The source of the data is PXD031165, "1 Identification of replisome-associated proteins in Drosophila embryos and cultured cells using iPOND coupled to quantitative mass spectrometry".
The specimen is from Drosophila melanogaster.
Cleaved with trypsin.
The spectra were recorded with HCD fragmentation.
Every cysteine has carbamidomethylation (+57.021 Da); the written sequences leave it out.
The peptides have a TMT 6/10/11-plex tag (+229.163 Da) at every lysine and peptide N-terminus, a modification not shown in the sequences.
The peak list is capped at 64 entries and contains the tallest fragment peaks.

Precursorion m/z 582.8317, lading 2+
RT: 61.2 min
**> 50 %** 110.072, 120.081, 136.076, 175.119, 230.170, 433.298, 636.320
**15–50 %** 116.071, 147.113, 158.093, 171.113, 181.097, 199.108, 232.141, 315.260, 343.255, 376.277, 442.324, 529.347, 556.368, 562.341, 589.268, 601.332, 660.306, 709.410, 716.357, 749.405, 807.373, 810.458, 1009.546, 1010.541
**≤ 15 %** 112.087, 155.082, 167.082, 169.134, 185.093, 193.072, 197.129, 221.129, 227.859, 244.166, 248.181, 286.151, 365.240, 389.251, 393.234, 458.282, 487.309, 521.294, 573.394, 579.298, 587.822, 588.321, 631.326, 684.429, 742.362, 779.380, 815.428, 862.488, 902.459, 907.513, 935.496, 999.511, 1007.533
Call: YQDILQR
Probability correct: 95%
Modified residues: only the fixed ones
Precursor mass error: -1.1 ppm
Intensity explained: 28%
From protein: mRNA cap guanine-N(7) methyltransferase (Rnmt, Q9VJQ4)
Residues: 178-184
Species: Drosophila melanogaster
Observed mass: 1163.649 Da
Stretches of unproven order: none
Labelled peaks: 112.087 Imm-R-NH3; 136.076 Imm-Y; 158.093 y1-NH3; 175.119 y1; 230.170 cleaved tag; 286.151 y2-NH3; 365.240 a1; 393.234 b1; 521.294 b2; 529.347 y4; 636.320 b3; 749.405 b4; 862.488 b5